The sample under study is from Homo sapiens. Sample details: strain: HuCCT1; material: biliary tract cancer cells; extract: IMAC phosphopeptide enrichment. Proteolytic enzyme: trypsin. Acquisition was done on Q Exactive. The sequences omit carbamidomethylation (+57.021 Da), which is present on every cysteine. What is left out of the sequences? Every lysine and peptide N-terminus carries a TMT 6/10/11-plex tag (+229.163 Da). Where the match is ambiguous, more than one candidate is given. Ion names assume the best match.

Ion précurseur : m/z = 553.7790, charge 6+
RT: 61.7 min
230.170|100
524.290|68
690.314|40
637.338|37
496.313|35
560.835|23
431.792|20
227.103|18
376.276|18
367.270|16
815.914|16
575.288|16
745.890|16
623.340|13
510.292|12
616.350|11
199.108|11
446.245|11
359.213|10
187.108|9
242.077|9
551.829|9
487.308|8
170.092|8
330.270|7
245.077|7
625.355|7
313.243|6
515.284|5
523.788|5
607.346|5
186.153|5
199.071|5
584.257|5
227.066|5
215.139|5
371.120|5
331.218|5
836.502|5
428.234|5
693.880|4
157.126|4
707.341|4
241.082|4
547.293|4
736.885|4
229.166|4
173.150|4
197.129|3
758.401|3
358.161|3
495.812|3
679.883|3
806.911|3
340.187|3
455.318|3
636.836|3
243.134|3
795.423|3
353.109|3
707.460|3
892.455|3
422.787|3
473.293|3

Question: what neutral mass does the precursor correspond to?
Applying (m/z − 1.00728) × 6 yields 3316.630 Da.

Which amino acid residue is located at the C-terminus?
K, that is, lysine.

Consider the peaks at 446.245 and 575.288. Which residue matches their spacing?
The gap amounts to 129.043; the matching residue is glutamate (E) at residue mass 129.043.

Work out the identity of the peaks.
y1 (376.276) | y2++ (367.270) | y3++ (431.792) | y4++ (496.313) | y5++ (560.835) | y6++ (625.355) | b1 (359.213) | b2 (446.245) | b3 (575.288) | b4 (690.314) | b5++ (524.290) | b7++ (637.338) | b8++ (693.880) | b9++ (758.401) | b10++ (815.914) | y3-H2O++ (422.787) | y4-H2O++ (487.308) | y5-H2O++ (551.829) | y6-H2O++ (616.350) | y9-H3PO4++ (745.890) | y10-H3PO4++ (795.423) | b2-H2O (428.234) | b5-H2O++ (515.284) | b10-H2O++ (806.911) | a3 (547.293) | PE-CO internal (199.108) | EI-CO internal (215.139) | ED-H2O internal (227.066) | PE internal (227.103) | EI internal (243.134) | ED internal (245.077) | PEI internal (340.187) | IED internal (358.161) | KP internal (455.318) | DK internal (473.293) | PEIED internal (584.257) | intact tag (230.170)

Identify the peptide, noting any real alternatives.
ESEDKPEIEDVGS(+79.97)DEEEEKK
Conf.: 0.99

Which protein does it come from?
Heat shock protein HSP 90-alpha (HSP90AA1, P07900), residues 251 to 270.

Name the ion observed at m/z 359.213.
m/z 359.213 represents b1, namely the first residue (E), charge 1+.